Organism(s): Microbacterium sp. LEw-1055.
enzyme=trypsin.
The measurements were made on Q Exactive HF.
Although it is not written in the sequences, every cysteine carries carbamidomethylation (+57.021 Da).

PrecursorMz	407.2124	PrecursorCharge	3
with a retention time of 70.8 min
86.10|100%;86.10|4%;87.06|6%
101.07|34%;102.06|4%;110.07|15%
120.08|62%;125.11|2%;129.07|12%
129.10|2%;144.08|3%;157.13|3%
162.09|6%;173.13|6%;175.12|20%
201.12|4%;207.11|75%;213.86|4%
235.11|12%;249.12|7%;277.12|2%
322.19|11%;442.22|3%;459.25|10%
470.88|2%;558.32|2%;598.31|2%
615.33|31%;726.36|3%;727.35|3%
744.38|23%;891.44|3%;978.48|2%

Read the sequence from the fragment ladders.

The precursor ion at m/z 407.2124 carries charge 3+, so its neutral mass is 1218.615 Da.

y-ion series, C-terminus onward, starting at 19.018 (water plus a proton):
y1 175.12: +156.10 = R
y2 322.19: +147.07 = F
y3 459.25: +137.06 = H
y4 558.32: +99.07 = V
y5 615.33: +57.01 = G
y6 744.38: +129.05 = E
y7 891.44: +147.06 = F
y8 978.48: +87.04 = S
The whole peptide (MH+) lies 241.14 above the last y ion, matching maybe L/I + Q; order not shown

Putting the steps together: <gap 241.14>SFEGVHFR. This is not a full sequence.

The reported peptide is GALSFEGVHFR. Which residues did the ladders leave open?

GAL accounts for the 241.14 gap (calc. 241.143).
Calculated mass 1218.615 Da; observed 1218.615 Da.

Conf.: very high, 99%
Fragment matches: 86.10 [immonium L/I] | 101.07 [a2] | 102.06 [immonium E] | 110.07 [immonium H] | 120.08 [immonium F] | 129.07 [b2] | 173.13 [int LS-CO] | 175.12 [y1] | 201.12 [int LS] | 207.11 [int SF-CO] | 235.11 [int SF] | 249.12 [int FE-CO] | 277.12 [int FE] | 322.19 [y2] | 442.22 [y3-NH3] | 459.25 [y3] | 558.32 [y4] | 598.31 [y5-NH3] | 615.33 [y5] | 726.36 [y6-H2O] | 727.35 [y6-NH3] | 744.38 [y6] | 891.44 [y7] | 978.48 [y8]